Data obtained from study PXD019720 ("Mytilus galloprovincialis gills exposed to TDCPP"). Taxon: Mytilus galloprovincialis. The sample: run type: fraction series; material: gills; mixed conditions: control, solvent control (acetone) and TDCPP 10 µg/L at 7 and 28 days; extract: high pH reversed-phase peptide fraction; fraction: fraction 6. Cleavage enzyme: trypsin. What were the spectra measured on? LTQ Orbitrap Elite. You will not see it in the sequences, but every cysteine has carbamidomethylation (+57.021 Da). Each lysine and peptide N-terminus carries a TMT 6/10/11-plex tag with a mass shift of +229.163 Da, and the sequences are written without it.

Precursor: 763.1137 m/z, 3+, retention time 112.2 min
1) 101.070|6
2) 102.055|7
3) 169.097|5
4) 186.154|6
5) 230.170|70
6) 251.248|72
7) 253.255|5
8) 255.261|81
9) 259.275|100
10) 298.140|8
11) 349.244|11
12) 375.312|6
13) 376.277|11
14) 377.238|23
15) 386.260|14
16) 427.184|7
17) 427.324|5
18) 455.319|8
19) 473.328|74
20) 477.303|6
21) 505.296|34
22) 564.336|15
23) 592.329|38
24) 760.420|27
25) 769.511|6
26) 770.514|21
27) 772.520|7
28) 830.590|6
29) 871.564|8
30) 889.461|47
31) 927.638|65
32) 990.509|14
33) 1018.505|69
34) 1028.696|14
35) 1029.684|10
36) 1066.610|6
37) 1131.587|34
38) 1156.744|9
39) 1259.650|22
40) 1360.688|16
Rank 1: FQSPAEELQTPKPK, probability 99%
Modified residues: only the fixed ones
Elemental formula: C96[13C]12H174N21[15N]3O29
Theoretical neutral mass: 2286.3192 Da
Error: +0.0 ppm
Share of listed intensity explained: 65%
Bonds covered: 12 of 13
Protein match: Uncharacterized protein (MGAL_10B081404, A0A8B6EUJ0)
Observed mass: 2286.319 Da
Residues whose order the peaks leave open: P4-A5
Peaks accounted for: 376.277: y1, 473.328: y2, 830.590: y3, 927.638: y4, 1028.696: y5, 1156.744: y6, 377.238: b1, 505.296: b2, 592.329: b3, 760.420: b5, 889.461: b6, 1018.505: b7, 1131.587: b8, 1259.650: b9, 1360.688: b10, 455.319: y2-18, 349.244: a1, 477.303: a2, 564.336: a3, 990.509: a7, 169.097: int(PA), 298.140: int(PAE), 427.184: int(PAEE), 101.070: Q immonium, 102.055: E immonium, 230.170: whole tag